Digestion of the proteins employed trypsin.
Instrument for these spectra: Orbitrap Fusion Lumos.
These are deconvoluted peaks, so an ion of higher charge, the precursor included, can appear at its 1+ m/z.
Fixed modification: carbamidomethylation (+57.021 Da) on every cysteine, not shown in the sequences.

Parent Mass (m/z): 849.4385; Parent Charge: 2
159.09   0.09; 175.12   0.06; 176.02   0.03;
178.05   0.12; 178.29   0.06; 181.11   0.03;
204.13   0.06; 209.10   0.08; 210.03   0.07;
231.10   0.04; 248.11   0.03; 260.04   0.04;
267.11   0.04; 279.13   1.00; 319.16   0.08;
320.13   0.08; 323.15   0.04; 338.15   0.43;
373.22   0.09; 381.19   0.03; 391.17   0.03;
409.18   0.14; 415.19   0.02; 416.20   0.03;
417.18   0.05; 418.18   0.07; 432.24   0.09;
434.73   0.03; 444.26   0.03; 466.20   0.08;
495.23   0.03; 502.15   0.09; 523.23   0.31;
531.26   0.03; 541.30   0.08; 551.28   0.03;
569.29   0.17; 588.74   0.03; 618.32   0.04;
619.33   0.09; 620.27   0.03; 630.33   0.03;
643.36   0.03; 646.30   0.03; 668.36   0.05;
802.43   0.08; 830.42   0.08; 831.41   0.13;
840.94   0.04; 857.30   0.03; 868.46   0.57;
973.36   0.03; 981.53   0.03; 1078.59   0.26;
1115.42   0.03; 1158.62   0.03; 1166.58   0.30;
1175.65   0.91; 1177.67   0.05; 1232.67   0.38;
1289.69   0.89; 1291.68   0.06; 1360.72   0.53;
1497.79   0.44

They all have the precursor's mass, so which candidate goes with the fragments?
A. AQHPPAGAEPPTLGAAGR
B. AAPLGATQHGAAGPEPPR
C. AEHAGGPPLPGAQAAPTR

Best fit: C

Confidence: secure
Matched peaks: {"175.12": "y1", "373.22": "y3", "444.26": "y4", "643.36": "y6", "868.46": "y9", "981.53": "y10", "1078.59": "y11", "1175.65": "y12", "1232.67": "y13", "1289.69": "y14", "1360.72": "y15", "1497.79": "y16", "338.15": "b3", "409.18": "b4", "466.20": "b5", "523.23": "b6", "620.27": "b7", "830.42": "b9", "1158.62": "y12-NH3", "320.13": "b3-H2O", "391.17": "b4-H2O", "381.19": "a4", "495.23": "a6", "840.94": "precursor-NH3++", "181.11": "int(HA-CO)", "209.10": "int(HA)", "267.11": "int(EH)", "323.15": "int(HAGG)"}